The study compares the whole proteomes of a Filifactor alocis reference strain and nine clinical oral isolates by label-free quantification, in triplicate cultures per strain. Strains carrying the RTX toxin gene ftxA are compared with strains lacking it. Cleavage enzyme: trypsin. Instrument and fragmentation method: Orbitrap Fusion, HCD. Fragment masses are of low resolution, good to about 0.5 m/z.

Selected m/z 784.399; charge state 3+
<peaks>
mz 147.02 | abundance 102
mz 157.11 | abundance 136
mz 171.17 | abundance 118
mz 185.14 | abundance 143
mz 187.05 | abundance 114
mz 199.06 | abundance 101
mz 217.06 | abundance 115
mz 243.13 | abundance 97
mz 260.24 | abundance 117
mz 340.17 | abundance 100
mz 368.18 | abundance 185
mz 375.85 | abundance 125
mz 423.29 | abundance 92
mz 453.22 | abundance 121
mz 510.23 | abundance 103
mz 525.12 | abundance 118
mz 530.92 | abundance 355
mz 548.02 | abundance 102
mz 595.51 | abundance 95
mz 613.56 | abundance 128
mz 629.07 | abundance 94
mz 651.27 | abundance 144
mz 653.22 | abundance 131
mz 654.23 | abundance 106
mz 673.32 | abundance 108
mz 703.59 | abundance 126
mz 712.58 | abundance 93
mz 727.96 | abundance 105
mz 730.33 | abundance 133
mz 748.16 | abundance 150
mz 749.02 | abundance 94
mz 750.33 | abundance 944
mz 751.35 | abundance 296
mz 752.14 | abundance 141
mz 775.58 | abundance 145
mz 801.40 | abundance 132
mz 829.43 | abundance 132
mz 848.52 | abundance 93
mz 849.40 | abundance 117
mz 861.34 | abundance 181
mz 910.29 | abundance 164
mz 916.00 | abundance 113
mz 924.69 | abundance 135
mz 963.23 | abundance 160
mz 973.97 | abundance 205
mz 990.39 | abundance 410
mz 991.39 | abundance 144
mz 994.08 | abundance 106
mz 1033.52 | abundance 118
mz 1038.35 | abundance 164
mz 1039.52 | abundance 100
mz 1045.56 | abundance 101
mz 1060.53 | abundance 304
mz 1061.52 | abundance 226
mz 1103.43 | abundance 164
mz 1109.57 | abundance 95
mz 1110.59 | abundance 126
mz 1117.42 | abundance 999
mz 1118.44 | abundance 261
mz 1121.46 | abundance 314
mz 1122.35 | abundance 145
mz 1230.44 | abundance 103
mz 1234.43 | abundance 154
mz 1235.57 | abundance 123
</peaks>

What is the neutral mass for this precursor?
From (m/z − 1.00728) × 3 we get 2350.175 Da.

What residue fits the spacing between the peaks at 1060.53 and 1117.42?
The residue matching the gap of 56.89 is glycine (G), residue mass 57.02.

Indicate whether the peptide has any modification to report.
No modifications to list.

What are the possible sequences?
LFKDDEIEMIGPNVPTEYLK
Estimated confidence: very high, 99%
Alternative assignments: none in contention

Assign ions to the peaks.
147.02 (y1), 260.24 (y2), 423.29 (y3), 653.22 (y5), 750.33 (y6), 375.85 (y6²⁺), 849.40 (y7), 1060.53 (y9), 530.92 (y9²⁺), 1117.42 (y10), 924.69 (y16²⁺), 861.34 (b7), 990.39 (b8), 1121.46 (b9), 1234.43 (b10), 801.40 (b14²⁺), 243.13 (y2-NH3 or b2-H2O), 1103.43 (b9-H2O or b19²⁺), 751.35 (y6 13C), 991.39 (b8 13C), 1061.52 (y9 13C), 1118.44 (y10 13C), 1122.35 (b9 13C), 1235.57 (b10 13C)

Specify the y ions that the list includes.
y1, y2, y3, y5, y6, y7, y9, y10 and y16.

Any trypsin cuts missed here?
1, on the C-terminal side of K3.

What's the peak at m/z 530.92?
m/z 530.92 is assigned as y9²⁺, that is, the last 9 residues (PNVPTEYLK), charge 2+.

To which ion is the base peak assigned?
Assignment for m/z 1117.42: y10, i.e. the last 10 residues (GPNVPTEYLK), charge 1+.